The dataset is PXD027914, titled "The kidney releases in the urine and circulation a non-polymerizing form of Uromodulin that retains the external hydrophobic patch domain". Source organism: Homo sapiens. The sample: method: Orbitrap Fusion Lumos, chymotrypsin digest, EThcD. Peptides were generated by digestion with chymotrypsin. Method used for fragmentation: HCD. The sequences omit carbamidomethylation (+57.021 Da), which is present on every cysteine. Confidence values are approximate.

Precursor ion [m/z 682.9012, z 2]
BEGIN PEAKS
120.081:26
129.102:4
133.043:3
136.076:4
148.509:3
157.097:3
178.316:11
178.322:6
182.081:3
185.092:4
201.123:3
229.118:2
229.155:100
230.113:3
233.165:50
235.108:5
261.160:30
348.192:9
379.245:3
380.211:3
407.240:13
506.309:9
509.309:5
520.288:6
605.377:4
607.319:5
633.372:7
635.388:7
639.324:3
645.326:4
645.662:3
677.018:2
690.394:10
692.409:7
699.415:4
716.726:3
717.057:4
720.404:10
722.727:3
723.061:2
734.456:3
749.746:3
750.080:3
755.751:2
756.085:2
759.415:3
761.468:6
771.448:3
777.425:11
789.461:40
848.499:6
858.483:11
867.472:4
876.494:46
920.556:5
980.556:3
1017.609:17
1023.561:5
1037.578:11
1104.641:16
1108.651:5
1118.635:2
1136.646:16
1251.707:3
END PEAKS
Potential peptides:
1. LFSPSVVHLGVPL, almost certain, 99%
Neutral mass: 1363.788 Da
Ion assignments:
* 229.155 = y2
* 233.165 = a2
* 261.160 = b2
* 120.081 = imm. F
* 1017.609 = y10
* 1104.641 = y11
* 1136.646 = b11
* 407.240 = int. VHLG
* 1037.578 = b10
* 348.192 = b3
* 633.372 = int. PSVVHL
* 635.388 = y6
* 520.288 = int. PSVVH
* 509.309 = y10(2+)
* 920.556 = y9
* 1108.651 = a11
* 235.108 = int. FS
* 129.102 = int. GV-CO
* 867.472 = b8
* 185.092 = int. SP
* 980.556 = b9
* 1251.707 = y12
* 734.456 = y7
* 157.097 = int. GV
* 1118.635 = b11-H2O